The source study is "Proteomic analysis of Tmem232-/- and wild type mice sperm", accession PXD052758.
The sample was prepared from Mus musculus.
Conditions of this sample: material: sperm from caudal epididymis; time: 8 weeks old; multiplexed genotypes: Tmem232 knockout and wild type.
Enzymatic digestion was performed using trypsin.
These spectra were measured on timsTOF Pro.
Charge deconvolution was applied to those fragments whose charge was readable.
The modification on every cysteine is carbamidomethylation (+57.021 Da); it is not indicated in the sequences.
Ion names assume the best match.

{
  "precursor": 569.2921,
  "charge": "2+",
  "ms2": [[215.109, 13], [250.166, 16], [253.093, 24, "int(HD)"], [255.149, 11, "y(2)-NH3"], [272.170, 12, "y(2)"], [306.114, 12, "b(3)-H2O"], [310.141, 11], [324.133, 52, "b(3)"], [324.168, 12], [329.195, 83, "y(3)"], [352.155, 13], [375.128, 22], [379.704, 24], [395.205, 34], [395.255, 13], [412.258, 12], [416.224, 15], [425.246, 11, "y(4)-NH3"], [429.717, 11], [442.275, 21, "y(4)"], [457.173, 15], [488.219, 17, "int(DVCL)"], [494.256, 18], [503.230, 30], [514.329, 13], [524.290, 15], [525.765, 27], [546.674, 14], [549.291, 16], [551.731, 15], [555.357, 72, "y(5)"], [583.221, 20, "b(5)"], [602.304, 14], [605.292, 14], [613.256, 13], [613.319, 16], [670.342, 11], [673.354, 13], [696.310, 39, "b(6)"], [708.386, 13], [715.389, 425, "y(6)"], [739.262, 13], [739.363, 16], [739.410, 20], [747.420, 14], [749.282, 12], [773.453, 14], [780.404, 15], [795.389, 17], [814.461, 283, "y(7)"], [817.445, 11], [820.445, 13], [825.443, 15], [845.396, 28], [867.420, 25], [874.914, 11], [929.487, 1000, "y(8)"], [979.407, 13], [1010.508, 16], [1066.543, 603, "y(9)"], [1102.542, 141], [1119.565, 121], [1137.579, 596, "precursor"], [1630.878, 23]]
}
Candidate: AHDVCLLGPR, probability 99%
Modifications: only the fixed ones
Elemental formula: C48H80N16O14S
Monoisotopic mass: 1136.5761 Da
Error: -5.6 ppm
Matched intensity: 77%
Protein match: Gamma-interferon-inducible lysosomal thiol reductase (Ifi30, Q9ESY9)
Residues: 42-51
Species: Mus musculus
Measured neutral mass: 1136.570 Da
Residues whose order the peaks leave open: P9-R10